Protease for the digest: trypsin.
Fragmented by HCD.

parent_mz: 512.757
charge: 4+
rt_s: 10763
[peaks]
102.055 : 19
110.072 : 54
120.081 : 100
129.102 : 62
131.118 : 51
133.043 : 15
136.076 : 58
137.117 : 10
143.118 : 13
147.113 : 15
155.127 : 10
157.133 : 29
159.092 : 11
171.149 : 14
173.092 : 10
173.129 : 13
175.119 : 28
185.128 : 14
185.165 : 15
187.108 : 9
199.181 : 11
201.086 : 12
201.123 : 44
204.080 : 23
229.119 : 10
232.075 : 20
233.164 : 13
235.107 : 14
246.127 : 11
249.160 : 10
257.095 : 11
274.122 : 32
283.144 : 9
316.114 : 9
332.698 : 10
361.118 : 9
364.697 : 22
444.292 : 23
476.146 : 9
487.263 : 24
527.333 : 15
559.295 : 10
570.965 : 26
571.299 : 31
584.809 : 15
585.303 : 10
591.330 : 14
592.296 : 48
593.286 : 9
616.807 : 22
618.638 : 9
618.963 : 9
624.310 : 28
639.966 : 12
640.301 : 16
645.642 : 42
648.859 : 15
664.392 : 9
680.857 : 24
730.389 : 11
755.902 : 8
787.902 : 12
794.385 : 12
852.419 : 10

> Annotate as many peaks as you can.
| m/z | ion |
|---|---|
| 102.055 | imm E |
| 110.072 | imm H |
| 120.081 | imm F |
| 133.043 | imm C(cam) |
| 175.119 | y1 |
| 246.127 | a2 |
| 274.122 | b2 |
| 316.114 | internal AED |
| 332.698 | y6-CH4SO²⁺ |
| 361.118 | internal C[+57.0215]AE |
| 364.697 | y6²⁺ |
| 444.292 | y4 |
| 476.146 | internal C[+57.0215]AED |
| 487.263 | y12³⁺ |
| 527.333 | y5-CH4SO |
| 559.295 | y9²⁺ |
| 584.809 | y10-CH4SO²⁺ |
| 591.330 | y5 |
| 592.296 | y15³⁺ |
| 616.807 | y10²⁺ |
| 645.642 | y16³⁺ |
| 648.859 | y11-CH4SO²⁺ |
| 664.392 | y6-CH4SO |
| 680.857 | y11²⁺ |
| 730.389 | y12²⁺ |
| 755.902 | y13-CH4SO²⁺ |
| 787.902 | y13²⁺ |
| 852.419 | y14²⁺ |

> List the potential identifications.
LC[+57.0215]AEDVKDFLEHM[+15.9949]AVVR
Reliability: 0.99

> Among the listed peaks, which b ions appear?
b2.

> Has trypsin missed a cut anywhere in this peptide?
The missed-cleavage count is 1, with no cut after K7.

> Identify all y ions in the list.
y1, y4, y5, y6, y9, y10, y11, y12, y13, y14, y15 and y16.

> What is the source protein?
DNA-directed RNA polymerase III subunit RPC5 (POLR3E, Q9NVU0), residues 377 to 393.